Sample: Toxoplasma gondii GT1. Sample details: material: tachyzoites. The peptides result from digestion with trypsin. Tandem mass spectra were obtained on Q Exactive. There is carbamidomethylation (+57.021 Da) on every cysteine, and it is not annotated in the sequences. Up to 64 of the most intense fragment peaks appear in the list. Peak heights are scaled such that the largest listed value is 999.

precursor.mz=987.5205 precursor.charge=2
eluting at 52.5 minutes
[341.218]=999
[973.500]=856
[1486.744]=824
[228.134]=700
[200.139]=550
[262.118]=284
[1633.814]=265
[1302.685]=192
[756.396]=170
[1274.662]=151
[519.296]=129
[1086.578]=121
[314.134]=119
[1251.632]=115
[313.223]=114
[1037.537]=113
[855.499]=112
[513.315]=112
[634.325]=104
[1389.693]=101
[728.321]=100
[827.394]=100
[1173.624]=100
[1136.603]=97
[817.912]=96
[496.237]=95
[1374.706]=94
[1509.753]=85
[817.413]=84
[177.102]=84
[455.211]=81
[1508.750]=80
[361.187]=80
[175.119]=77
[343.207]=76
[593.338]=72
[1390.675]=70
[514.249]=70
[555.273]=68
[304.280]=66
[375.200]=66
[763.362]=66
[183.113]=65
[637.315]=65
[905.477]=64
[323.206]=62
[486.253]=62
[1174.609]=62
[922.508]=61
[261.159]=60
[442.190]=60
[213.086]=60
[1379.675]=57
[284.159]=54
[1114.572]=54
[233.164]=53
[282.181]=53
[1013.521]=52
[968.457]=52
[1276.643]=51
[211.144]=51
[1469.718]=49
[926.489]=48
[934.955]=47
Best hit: NLIFPDTSLPLEDCIVK [0.99]
Modified residues: only the fixed ones | Chemical formula: C89H144N20O28S | Share of listed intensity explained: 64% | Bond coverage: 11 of 16 | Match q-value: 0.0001 | Source protein: Glucose-6-phosphate 1-dehydrogenase (TGGT1_278830, S7UZN8) | Residues: 221-237 | Taxon: Toxoplasma gondii | Precursor neutral mass: 1973.026 Da
Peak annotations:
200.14 → a2
211.14 → internal-LP
213.09 → internal-PD
228.13 → b2
233.16 → internal-IF-CO
261.16 → internal-IF
313.22 → a3
314.13 → internal-PDT
323.21 → b3-H2O
341.22 → b3
455.21 → internal-PLED
514.25 → internal-PDTSL
519.30 → y4
634.33 → y5
763.36 → y6
817.41 → y14++
817.91 → y14++ isotope
973.50 → y8
1086.58 → y9
1173.62 → y10
1274.66 → y11
1389.69 → y12
1469.72 → y13-NH3
1486.74 → y13
1633.81 → y14